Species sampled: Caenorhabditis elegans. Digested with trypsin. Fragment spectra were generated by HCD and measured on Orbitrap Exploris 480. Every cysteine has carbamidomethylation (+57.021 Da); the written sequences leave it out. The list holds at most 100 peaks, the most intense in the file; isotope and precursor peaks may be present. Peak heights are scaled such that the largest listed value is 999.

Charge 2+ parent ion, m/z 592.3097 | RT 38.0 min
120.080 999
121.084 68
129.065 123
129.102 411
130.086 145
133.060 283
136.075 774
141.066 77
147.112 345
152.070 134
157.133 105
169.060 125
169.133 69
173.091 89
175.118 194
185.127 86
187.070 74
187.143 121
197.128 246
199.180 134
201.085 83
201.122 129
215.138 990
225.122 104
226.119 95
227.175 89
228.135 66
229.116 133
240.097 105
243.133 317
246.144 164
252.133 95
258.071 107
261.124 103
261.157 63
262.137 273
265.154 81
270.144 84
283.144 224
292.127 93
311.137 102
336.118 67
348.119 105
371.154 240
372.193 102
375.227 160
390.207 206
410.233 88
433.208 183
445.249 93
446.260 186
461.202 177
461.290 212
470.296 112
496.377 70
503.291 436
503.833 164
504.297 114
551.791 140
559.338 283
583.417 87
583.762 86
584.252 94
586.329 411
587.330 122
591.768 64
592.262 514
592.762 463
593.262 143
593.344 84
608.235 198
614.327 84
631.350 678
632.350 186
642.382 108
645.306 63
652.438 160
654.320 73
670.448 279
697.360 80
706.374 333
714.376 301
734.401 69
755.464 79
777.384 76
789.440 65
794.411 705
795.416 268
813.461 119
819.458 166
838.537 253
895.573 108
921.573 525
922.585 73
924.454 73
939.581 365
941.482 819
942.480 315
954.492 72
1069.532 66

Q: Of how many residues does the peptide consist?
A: It has 9 residues.

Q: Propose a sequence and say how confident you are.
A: EIFYQLNTR (prob. 99%)

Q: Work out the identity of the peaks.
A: Imm-F (120.080) | Imm-F 13C (121.084) | Imm-Y (136.075) | y1 (175.118) | a2 (215.138) | b2-H2O (225.122) | b2 (243.133) | b3-H2O (372.193) | y4 (503.291) | y4 13C (504.297) | y5-NH3 (614.327) | y5 (631.350) | y5 13C (632.350) | b6-NH3 (777.384) | b6 (794.411) | b6 13C (795.416) | y7-NH3 (924.454) | y7 (941.482) | y7 13C (942.480)

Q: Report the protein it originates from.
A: PWWP domain-containing protein (CELE_F43G9.4, Q93718), residues 288 to 296.

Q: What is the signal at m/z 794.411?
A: The ion b6 accounts for m/z 794.411: the first 6 residues (EIFYQL), charge 1+.

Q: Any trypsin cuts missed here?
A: No, none.

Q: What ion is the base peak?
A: Assignment for m/z 120.080: Imm-F, i.e. the immonium ion of phenylalanine.